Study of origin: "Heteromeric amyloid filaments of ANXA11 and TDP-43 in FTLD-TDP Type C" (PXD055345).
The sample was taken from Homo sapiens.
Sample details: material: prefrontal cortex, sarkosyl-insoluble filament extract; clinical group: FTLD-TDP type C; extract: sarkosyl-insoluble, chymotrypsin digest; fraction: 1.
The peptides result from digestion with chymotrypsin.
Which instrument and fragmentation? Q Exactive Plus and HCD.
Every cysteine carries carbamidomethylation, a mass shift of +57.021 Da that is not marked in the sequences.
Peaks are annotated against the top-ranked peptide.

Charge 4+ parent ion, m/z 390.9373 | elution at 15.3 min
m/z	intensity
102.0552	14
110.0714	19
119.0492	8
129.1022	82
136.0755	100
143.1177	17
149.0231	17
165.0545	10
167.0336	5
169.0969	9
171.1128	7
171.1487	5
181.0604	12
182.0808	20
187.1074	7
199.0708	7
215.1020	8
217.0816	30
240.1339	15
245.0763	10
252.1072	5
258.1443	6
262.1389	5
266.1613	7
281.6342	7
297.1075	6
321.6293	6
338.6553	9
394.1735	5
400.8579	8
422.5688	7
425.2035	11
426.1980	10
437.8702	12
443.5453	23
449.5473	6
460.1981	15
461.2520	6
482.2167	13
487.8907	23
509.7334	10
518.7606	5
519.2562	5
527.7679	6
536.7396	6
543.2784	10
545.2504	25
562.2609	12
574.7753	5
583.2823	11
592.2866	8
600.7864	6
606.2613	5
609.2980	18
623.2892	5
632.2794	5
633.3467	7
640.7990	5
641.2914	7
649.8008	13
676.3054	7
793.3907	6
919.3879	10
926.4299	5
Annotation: 182.08 is y1; 297.11 is y2; 425.20 is y3; 562.26 is y4; 281.63 is y4 2+; 676.31 is y5; 338.66 is y5 2+; 919.39 is y7; 460.20 is y7 2+; 509.73 is y8 2+; 545.25 is y9 2+; 609.30 is y10 2+; 449.55 is y11 3+; 487.89 is y12 3+; 215.10 is b2; 543.28 is b5; 394.17 is y6-H2O 2+; 536.74 is y9-NH3 2+; 600.79 is y10-NH3 2+; 187.11 is a2; 143.12 is int AV-CO; 171.11 is int AV; 217.08 is int DE-CO; 240.13 is int EK-H2O; 245.08 is int DE; 252.11 is int NH; 258.14 is int EK; 266.16 is int HK; 102.06 is E immonium; 110.07 is H immonium; 136.08 is Y immonium
Leading candidate: VDEKAVNENHKDY
How sure: near certain
Could also be: none close
Modified residues: none
Molecular formula: C66H101N19O25
Mass error: -1.0 ppm
Backbone bonds with an ion: 11 of 12
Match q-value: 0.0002
Precursor neutral mass: 1559.720 Da
Stretches of unproven order: N7-E8